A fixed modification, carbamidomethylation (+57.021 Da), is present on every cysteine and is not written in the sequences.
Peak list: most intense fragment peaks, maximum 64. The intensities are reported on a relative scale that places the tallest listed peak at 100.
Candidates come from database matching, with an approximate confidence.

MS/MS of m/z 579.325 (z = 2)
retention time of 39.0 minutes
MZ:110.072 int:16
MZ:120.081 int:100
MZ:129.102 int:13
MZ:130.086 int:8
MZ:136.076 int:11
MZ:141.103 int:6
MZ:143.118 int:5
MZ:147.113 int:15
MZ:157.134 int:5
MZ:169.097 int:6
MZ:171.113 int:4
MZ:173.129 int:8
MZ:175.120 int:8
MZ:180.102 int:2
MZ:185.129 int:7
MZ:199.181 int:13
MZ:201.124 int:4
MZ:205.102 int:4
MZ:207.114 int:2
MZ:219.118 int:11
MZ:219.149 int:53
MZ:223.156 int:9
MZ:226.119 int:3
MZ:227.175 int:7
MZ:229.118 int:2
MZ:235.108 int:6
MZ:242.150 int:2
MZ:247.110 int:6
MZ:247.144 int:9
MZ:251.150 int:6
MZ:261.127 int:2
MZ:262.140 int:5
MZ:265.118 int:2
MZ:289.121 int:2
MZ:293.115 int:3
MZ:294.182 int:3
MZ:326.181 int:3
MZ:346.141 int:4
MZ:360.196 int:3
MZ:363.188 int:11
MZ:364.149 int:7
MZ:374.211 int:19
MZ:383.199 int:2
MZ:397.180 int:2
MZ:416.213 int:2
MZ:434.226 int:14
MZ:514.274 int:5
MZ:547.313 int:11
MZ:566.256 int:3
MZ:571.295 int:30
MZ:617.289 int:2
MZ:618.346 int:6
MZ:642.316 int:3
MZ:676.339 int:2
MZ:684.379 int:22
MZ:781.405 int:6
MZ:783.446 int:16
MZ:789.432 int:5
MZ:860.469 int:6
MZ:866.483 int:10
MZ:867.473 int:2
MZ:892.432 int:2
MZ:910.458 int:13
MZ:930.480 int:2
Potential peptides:
1. SIPAIEEGITK [strong, 90%]
Modifications: none
Chemical formula: C51H88N12O18
Calculated monoisotopic mass: 1156.6340 Da
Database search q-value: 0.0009
Source protein: Late competence development protein ComFB (TPE_2529, S6A514)
Protein positions: 163-173
Peak annotations:
147.11: y(1)
129.10: y(1)-H2O
547.31: y(5)
173.13: a(2)
130.09: y(1)-NH3
860.47: y(8)
789.43: y(7)
201.12: b(2)
676.34: y(6)
Probably mixed in: LIM(+15.99)VIGGGGPAR (2+), giving y(1) 175.12, b(2) 227.18, b(3) 374.21, y(6) 514.27, y(7) 571.30, y(8) 684.38, y(9) 783.45, y(10) 930.48

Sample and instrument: Sample details: organism: Treponema pedis; material: cell pellet. The proteins had been digested by trypsin. Instrument for these spectra: Q Exactive.